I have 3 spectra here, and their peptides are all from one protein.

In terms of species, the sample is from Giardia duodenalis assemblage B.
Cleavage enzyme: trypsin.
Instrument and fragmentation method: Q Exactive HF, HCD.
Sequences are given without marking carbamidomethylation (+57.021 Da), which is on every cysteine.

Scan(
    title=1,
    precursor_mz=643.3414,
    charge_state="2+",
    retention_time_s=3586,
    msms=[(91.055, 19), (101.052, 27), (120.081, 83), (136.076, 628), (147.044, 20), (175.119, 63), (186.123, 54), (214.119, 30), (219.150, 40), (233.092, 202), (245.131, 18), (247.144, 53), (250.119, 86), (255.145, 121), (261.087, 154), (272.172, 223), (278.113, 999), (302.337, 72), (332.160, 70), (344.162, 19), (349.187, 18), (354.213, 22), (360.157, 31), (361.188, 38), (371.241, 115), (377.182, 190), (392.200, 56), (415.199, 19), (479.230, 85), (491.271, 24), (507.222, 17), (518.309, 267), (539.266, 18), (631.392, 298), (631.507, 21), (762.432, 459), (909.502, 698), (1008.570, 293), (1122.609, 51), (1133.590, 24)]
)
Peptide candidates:
1) YNVFMLFVPR (99%)
Assigned peaks: imm. F (120.081), imm. Y (136.076), y1 (175.119), NV-CO internal (186.123), NV internal (214.119), VF-CO internal (219.150), ML internal (245.131), VF internal (247.144), a2 (250.119), y2-NH3 (255.145), b2-NH3 (261.087), y2 (272.172), b2 (278.113), a3 (349.187), y3-NH3 (354.213), b3-NH3 (360.157), NVF internal (361.188), y3 (371.241), b3 (377.182), FML internal (392.200), VFML internal (491.271), b4-NH3 (507.222), y4 (518.309), FMLF internal (539.266), y5 (631.392), y6 (762.432), y7 (909.502), y8 (1008.570), y9 (1122.609)

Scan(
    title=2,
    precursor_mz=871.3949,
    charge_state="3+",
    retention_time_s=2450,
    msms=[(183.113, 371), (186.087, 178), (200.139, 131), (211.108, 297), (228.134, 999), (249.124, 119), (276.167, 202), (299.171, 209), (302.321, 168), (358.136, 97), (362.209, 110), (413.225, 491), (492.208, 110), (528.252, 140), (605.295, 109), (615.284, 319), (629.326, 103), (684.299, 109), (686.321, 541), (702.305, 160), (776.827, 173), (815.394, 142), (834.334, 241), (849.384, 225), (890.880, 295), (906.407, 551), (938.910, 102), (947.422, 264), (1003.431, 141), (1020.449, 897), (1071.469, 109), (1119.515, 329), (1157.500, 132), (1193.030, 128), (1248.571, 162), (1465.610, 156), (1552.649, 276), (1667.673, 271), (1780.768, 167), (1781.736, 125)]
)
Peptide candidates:
1) LNAGDTFLLDSGCEVNGYASDHTR (99%)
Assigned peaks: NA internal (186.087), a2 (200.139), b2-NH3 (211.108), b2 (228.134), TF internal (249.124), y2 (276.167), b3 (299.171), NAGD internal (358.136), TFL internal (362.209), y3 (413.225), y4 (528.252), y5 (615.284), y6 (686.321), b7-NH3 (702.305), y14++ (776.827), b8-NH3 (815.394), y15++ (834.334), y7 (849.384), y16++ (890.880), y8 (906.407), y17-NH3++ (938.910), y17++ (947.422), y9-NH3 (1003.431), y9 (1020.449), y10 (1119.515), y21++ (1157.500), y22++ (1193.030), y13 (1465.610), y14 (1552.649), y15 (1667.673), y16 (1780.768)

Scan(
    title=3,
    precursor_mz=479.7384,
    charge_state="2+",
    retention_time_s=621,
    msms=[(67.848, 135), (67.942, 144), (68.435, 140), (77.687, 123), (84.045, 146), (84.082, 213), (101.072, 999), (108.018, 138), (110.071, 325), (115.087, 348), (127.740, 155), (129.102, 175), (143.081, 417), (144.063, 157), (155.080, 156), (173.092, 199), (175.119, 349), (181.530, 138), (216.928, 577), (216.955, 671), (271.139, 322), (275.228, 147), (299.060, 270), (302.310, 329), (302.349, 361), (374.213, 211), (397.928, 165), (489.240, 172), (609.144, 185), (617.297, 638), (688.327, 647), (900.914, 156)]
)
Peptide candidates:
1) AAQAGADAQR (99%)
Assigned peaks: imm. Q-NH3 (84.045), imm. Q (101.072), a2 (115.087), b2 (143.081), y1 (175.119), b3 (271.139), y3 (374.213), y4 (489.240), y6 (617.297)

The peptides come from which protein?
Xaa-Pro dipeptidase (QR46_0321, A0A132NZV2).

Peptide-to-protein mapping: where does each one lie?
YNVFMLFVPR (63-72), AAQAGADAQR (160-169), LNAGDTFLLDSGCEVNGYASDHTR (224-247).

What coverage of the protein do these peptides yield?
44 of 444 residues covered (10%).